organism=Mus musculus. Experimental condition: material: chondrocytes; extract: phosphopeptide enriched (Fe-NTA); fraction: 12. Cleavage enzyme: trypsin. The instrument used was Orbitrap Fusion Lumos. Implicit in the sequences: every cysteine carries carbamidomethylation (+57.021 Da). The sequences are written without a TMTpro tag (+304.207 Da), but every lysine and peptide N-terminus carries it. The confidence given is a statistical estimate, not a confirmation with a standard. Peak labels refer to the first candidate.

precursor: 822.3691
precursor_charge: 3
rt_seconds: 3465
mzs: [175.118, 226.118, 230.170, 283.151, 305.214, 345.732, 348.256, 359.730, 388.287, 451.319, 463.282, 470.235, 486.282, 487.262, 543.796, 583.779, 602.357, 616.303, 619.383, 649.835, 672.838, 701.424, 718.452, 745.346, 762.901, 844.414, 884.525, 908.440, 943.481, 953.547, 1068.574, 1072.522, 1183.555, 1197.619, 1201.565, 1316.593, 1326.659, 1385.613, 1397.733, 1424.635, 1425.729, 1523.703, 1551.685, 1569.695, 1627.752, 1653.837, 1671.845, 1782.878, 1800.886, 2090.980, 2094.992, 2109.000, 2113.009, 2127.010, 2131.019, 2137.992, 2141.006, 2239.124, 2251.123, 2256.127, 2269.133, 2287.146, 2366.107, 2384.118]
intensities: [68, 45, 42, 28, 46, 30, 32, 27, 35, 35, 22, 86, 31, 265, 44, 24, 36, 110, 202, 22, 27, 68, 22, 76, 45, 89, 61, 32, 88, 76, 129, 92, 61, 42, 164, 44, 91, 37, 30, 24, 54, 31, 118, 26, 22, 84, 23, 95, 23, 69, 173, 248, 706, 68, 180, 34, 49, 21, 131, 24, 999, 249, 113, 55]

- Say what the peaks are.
  y1 175.118
y4 487.262
y5 616.303
y6 745.346
y7 844.414
y8 943.481
y9 1072.522
y10 1201.565
y11 1316.593
b2 463.282
b3 619.383
b4 718.452
b4^2 359.730
y4-NH3 470.235
y10-H2O 1183.555
y12-H3PO4 1385.613
b3-NH3 602.357
b4-NH3 701.424
b6-H3PO4 884.525
b8-H3PO4^2 583.779
b10-H3PO4 1424.635
b11-H3PO4 1523.703
a1 348.256
whole tag 305.214

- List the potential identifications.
  ASRVPS[Phospho]S[Phospho]DEEVVEEPQSR (prob. 0.99)

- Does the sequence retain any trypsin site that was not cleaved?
  Yes, 1; the enzyme did not cut after R3.

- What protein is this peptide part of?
  182 kDa tankyrase-1-binding protein (Tnks1bp1, P58871), residues 1606 to 1623.